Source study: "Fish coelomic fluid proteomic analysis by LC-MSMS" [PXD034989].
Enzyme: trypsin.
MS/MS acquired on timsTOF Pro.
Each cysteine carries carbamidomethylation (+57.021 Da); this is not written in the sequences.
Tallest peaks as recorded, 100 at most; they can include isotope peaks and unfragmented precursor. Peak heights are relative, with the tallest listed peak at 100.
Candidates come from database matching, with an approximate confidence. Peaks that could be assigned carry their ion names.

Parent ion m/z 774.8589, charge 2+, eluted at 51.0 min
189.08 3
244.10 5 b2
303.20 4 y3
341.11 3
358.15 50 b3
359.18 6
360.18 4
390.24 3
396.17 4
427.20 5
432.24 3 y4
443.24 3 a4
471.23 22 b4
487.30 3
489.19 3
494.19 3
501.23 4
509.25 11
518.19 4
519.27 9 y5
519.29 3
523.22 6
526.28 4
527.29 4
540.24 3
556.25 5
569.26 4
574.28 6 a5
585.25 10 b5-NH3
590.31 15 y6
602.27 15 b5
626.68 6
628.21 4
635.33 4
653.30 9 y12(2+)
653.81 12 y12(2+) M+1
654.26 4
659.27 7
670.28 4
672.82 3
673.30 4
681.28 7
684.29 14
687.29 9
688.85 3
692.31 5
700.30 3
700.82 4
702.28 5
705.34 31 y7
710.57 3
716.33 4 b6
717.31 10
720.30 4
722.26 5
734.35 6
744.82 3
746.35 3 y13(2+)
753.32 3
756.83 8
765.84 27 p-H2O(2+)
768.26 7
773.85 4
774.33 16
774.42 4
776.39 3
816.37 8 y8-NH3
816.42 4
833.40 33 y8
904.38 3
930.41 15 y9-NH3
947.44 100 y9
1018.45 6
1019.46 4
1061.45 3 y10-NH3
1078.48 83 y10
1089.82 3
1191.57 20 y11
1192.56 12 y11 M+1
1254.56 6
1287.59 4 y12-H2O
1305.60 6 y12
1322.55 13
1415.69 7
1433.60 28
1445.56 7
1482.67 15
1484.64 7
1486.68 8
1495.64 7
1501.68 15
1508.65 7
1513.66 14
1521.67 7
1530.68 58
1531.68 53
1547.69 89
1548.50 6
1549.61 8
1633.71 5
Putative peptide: GWNLMNQDASEGVK (high)
Mods: none; Molecular formula: C65H101N19O23S; Theoretical neutral mass: 1547.7038 Da; Mass error: -0.4 ppm; Backbone bonds with an ion: 11 of 13; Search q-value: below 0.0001